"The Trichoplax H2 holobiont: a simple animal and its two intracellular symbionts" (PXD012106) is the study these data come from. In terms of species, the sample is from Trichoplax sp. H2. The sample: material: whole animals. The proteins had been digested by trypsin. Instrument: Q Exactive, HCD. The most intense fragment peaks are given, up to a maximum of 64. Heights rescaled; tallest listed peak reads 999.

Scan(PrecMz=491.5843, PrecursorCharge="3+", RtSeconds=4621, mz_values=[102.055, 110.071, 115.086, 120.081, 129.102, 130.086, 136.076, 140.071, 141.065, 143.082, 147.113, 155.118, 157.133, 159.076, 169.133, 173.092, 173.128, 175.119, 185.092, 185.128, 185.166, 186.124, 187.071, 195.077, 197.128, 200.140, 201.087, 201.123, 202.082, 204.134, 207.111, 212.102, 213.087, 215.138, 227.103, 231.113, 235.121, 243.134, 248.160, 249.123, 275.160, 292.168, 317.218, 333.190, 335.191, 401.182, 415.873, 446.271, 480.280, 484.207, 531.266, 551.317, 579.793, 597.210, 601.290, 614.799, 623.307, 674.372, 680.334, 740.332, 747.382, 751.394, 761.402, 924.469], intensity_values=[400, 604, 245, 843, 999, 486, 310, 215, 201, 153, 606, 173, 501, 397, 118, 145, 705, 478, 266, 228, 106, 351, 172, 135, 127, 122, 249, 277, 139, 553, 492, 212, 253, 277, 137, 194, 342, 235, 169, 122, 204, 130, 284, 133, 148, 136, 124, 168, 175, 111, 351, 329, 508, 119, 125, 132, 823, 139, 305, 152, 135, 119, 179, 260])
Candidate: LSNPHYSPEISTK
Assignment confidence: confident
Molecular formula: C65H101N17O22 | Theoretical neutral mass: 1471.7307 Da | Share of listed intensity explained: 36% | Cleavages seen: 10 of 12 | Order not fixed by the main ion series: P8-I10
Assignments: 129.102 y1-H2O; 173.128 a2; 147.113 y1; 110.071 immonium H; 579.793 y10²⁺; 130.086 y1-NH3; 102.055 immonium E; 531.266 y9²⁺; 136.076 immonium Y; 680.334 y12²⁺; 201.123 b2; 924.469 y8; 761.402 y7; 248.160 y2; 335.191 y3; 674.372 y6